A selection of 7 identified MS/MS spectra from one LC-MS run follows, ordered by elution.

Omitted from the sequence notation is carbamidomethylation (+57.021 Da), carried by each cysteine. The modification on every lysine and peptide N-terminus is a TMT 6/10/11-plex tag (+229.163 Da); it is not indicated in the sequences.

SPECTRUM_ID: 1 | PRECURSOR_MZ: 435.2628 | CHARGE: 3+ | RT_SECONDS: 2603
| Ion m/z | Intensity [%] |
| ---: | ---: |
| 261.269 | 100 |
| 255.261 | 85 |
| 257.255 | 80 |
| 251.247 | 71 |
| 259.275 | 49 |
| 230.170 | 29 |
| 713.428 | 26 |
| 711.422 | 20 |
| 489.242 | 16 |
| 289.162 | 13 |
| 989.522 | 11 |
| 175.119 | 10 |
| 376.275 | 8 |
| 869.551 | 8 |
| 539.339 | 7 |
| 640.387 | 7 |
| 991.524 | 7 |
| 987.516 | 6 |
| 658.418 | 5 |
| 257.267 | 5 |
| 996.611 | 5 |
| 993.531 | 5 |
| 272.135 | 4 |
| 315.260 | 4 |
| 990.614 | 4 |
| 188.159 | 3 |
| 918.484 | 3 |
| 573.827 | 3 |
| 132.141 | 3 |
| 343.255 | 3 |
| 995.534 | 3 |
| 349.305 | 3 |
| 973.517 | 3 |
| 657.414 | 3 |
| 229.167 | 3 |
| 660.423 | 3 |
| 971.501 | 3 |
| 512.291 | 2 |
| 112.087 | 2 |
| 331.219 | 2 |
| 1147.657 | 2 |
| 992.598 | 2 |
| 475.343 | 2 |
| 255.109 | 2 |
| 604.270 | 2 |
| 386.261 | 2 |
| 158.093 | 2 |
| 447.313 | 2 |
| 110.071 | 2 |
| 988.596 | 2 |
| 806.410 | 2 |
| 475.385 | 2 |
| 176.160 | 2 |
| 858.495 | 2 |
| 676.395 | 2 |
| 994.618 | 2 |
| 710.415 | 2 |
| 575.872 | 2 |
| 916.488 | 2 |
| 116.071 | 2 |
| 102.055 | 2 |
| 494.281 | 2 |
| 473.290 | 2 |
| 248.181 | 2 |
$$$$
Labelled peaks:
- y1, 175.119
- y2, 289.162
- y4, 489.242
- y5, 604.270
- b1, 343.255
- y1-NH3, 158.093
- y2-NH3, 272.135
- b4-NH3, 869.551
- a1, 315.260
- imm E, 102.055
- imm R-NH3, 112.087
- cleaved tag, 230.170
Best candidate: LKDAENR - 0.90
Modified residues: only the fixed ones
Monoisotopic mass: 1302.7661 Da
Precursor mass error: +0.3 ppm
Precursor neutral mass: 1302.767 Da

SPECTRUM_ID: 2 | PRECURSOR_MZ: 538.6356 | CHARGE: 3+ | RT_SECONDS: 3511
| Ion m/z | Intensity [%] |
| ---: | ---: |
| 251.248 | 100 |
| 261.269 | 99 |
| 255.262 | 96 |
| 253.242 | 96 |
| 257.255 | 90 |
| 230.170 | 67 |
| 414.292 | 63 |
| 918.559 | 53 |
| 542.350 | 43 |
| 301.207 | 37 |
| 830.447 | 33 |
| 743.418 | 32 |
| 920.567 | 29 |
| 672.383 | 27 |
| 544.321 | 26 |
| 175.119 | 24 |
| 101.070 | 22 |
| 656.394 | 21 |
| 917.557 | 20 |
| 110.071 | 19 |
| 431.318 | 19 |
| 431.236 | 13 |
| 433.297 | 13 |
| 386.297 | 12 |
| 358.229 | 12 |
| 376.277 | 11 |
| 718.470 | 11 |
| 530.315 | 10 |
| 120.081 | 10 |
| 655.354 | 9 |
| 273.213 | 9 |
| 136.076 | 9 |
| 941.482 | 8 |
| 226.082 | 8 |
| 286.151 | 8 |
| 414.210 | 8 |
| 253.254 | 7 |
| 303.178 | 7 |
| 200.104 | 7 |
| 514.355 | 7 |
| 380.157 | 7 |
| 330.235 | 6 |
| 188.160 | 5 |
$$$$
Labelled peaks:
- y1, 175.119
- y2, 303.178
- y3, 431.236
- y4, 544.321
- y5, 672.383
- y6, 743.418
- y7, 830.447
- b1, 301.207
- b2, 414.292
- b3, 542.350
- b4, 656.394
- y2-NH3, 286.151
- y3-NH3, 414.210
- y5-NH3, 655.354
- y8-NH3, 941.482
- a1, 273.213
- a2, 386.297
- a3, 514.355
- imm Q, 101.070
- cleaved tag, 230.170
Best candidate: AIQNQSAQLQQR - 0.99
Modified residues: only the fixed ones
Monoisotopic mass: 1612.8848 Da
Precursor mass error: +0.1 ppm
Precursor neutral mass: 1612.885 Da

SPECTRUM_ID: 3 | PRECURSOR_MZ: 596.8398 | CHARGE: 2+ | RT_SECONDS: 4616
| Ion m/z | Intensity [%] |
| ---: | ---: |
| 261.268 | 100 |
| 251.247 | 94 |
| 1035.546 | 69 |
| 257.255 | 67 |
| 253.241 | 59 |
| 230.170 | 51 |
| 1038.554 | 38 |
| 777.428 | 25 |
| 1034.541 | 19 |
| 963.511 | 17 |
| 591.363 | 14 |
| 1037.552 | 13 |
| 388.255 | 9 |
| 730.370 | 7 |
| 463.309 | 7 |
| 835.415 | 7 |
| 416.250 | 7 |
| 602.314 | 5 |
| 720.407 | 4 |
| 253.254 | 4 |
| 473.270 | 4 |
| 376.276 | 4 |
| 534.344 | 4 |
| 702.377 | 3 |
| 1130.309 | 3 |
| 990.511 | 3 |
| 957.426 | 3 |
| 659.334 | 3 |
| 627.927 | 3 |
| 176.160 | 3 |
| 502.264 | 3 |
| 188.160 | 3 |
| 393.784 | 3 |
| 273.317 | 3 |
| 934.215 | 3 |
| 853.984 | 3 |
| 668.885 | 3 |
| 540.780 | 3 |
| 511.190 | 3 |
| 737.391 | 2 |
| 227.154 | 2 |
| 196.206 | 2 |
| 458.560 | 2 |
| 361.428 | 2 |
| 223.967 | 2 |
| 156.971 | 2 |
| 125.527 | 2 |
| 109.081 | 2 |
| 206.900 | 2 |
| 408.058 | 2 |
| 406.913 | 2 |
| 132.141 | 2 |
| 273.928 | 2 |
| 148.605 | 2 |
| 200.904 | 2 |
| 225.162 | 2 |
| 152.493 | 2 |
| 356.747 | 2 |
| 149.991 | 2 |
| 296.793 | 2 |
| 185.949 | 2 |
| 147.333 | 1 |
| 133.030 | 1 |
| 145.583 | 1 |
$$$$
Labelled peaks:
- y1, 376.276
- y2, 463.309
- y3, 534.344
- y4, 591.363
- y5, 720.407
- y6, 777.428
- b1, 416.250
- b2, 473.270
- b3, 602.314
- b4, 659.334
- b5, 730.370
- a1, 388.255
- a5, 702.377
- cleaved tag, 230.170
Best candidate: WGEGASK - 0.90
Modified residues: only the fixed ones
Monoisotopic mass: 1191.6654 Da
Precursor mass error: -0.3 ppm
Precursor neutral mass: 1191.665 Da

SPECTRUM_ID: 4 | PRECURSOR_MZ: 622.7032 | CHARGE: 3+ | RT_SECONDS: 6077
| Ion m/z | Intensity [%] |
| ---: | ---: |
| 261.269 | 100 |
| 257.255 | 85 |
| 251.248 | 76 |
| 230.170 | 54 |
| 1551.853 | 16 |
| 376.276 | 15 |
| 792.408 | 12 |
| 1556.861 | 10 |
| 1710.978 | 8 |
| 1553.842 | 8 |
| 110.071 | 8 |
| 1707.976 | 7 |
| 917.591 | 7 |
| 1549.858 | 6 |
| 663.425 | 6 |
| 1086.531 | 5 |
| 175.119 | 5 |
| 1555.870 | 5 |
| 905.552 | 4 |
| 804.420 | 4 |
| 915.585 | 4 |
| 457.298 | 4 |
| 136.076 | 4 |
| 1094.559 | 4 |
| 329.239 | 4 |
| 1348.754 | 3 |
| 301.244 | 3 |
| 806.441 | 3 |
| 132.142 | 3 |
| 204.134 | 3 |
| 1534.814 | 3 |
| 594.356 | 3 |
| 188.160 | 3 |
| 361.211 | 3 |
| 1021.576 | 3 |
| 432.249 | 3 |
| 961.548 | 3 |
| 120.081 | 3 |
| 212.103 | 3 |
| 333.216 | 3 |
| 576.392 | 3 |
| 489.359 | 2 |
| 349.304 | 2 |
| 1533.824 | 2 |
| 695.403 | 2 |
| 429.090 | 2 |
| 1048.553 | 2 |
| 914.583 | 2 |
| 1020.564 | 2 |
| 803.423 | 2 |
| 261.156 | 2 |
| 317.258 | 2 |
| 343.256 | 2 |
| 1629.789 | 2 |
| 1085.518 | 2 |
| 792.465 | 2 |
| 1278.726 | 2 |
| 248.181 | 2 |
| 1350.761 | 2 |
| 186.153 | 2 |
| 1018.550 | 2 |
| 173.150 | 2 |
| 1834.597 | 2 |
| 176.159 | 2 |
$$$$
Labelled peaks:
- y1, 376.276
- y2, 489.359
- y3, 576.392
- y4, 663.425
- y5, 792.465
- y6, 905.552
- b1, 361.211
- b2, 432.249
- b5, 961.548
- a1, 333.216
- cleaved tag, 230.170
Best candidate: MAGKDIESSIK - 0.90
Modified residues: only the fixed ones
Monoisotopic mass: 1865.0901 Da
Precursor mass error: -1.2 ppm
Precursor neutral mass: 1865.088 Da

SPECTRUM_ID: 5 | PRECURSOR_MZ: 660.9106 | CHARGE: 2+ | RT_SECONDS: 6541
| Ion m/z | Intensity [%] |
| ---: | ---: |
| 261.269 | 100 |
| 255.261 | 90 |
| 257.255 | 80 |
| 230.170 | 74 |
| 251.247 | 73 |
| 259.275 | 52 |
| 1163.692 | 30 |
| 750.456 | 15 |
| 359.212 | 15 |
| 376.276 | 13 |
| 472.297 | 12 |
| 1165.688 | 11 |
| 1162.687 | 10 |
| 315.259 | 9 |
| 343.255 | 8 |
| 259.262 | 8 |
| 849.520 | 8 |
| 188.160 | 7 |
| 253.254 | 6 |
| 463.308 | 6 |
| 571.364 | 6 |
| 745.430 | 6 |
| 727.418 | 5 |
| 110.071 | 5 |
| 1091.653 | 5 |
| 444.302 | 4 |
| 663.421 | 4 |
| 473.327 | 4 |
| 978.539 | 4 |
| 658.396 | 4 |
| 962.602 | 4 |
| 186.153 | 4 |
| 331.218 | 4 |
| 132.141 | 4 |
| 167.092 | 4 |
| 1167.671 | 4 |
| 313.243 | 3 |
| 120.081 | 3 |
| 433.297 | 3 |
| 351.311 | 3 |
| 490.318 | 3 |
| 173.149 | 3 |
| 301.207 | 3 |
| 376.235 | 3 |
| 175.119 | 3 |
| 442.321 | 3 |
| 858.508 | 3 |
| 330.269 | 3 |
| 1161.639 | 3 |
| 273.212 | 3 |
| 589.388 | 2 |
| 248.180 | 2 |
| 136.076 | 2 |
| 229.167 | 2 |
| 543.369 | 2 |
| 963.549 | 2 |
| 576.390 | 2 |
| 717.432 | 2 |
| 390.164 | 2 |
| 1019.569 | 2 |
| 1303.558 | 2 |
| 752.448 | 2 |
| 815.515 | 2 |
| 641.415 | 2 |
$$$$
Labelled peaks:
- y1, 376.276
- y2, 463.308
- y3, 576.390
- y4, 663.421
- y5, 750.456
- y6, 849.520
- y7, 962.602
- b1, 359.212
- b2, 472.297
- b3, 571.364
- b4, 658.396
- b5, 745.430
- b6, 858.508
- b5-H2O, 727.418
- a1, 331.218
- a2, 444.302
- a3, 543.369
- a5, 717.432
- cleaved tag, 230.170
Best candidate: ELVSSLSK - 0.90
Modified residues: only the fixed ones
Monoisotopic mass: 1319.8066 Da
Precursor mass error: +0.0 ppm
Precursor neutral mass: 1319.807 Da

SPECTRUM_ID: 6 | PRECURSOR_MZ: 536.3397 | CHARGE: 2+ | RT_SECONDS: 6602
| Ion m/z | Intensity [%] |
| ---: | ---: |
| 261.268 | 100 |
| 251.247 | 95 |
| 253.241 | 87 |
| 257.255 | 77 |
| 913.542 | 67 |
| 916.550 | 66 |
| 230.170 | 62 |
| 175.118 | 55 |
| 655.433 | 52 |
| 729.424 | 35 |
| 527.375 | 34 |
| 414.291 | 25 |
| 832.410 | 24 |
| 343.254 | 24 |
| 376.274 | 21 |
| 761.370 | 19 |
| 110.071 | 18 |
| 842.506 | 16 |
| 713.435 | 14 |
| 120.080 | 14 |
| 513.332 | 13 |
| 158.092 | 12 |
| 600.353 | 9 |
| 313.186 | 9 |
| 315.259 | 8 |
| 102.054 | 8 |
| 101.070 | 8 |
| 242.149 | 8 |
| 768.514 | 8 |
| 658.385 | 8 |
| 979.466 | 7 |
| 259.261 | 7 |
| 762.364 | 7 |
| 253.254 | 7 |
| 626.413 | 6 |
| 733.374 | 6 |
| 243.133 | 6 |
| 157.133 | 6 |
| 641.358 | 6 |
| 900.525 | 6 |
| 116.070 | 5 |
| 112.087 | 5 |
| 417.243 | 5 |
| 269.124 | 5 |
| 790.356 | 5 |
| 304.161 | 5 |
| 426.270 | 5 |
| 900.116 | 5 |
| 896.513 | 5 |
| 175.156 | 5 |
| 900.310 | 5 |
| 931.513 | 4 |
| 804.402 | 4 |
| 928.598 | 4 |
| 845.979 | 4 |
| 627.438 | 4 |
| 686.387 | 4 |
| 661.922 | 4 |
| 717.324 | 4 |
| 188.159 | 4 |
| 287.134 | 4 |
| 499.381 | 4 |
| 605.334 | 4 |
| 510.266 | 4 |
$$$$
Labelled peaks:
- y1, 175.118
- y2, 304.161
- y3, 417.243
- y5, 658.385
- y6, 729.424
- b1, 343.254
- b2, 414.291
- b3, 527.375
- b4, 655.433
- b5, 768.514
- y1-NH3, 158.092
- y2-NH3, 287.134
- y5-NH3, 641.358
- a1, 315.259
- a3, 499.381
- a4, 627.438
- int(ALQ), 313.186
- int(ALQL), 426.270
- imm Q, 101.070
- imm E, 102.054
- imm R-NH3, 112.087
- cleaved tag, 230.170
Best candidate: IALQLER - 0.98
Modified residues: only the fixed ones
Monoisotopic mass: 1070.6651 Da
Precursor mass error: -0.2 ppm
Precursor neutral mass: 1070.665 Da

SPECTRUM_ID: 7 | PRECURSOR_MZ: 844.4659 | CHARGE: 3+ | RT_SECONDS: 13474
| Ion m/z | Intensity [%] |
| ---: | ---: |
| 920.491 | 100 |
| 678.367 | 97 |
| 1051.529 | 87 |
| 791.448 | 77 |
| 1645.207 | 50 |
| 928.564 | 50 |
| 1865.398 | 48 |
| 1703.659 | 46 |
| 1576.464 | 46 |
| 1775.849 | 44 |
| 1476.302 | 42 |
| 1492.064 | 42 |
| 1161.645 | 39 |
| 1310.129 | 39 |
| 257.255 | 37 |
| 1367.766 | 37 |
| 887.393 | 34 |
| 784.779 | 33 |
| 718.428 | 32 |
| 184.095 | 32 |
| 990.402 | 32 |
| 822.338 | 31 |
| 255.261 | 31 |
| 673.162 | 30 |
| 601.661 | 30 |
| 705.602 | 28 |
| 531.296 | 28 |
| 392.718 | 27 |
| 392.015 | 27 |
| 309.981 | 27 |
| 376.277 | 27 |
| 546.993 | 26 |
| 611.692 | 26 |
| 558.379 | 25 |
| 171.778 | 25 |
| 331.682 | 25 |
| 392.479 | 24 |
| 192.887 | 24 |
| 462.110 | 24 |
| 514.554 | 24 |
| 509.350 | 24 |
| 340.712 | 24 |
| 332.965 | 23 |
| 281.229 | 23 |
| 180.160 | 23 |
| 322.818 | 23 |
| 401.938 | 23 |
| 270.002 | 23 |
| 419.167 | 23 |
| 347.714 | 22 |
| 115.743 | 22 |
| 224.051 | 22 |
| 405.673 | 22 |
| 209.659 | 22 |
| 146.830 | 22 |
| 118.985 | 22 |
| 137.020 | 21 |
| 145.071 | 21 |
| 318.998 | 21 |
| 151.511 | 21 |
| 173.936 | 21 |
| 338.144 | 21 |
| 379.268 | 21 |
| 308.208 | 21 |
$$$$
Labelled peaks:
- y1, 376.277
- y4, 718.428
- y6, 928.564
- y10, 1367.766
- b3, 531.296
- b4, 678.367
- b5, 791.448
- b6, 920.491
- b7, 1051.529
Best candidate: ETAFLEMIPDLNPINEVK - 0.99
Modified residues: only the fixed ones
Monoisotopic mass: 2530.3759 Da
Precursor mass error: +0.0 ppm
Precursor neutral mass: 2530.376 Da

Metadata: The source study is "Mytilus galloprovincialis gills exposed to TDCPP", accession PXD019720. Sample origin: Mytilus galloprovincialis. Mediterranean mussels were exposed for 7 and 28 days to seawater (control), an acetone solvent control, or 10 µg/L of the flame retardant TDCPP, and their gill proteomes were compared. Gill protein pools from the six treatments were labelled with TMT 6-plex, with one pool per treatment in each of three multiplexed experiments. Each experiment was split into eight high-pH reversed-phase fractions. Sample details: run type: fraction series; material: gills; mixed conditions: control, solvent control (acetone) and TDCPP 10 µg/L at 7 and 28 days; extract: high pH reversed-phase peptide fraction; fraction: fraction 5. Digestion was done with trypsin. Instrument for these spectra: LTQ Orbitrap Elite.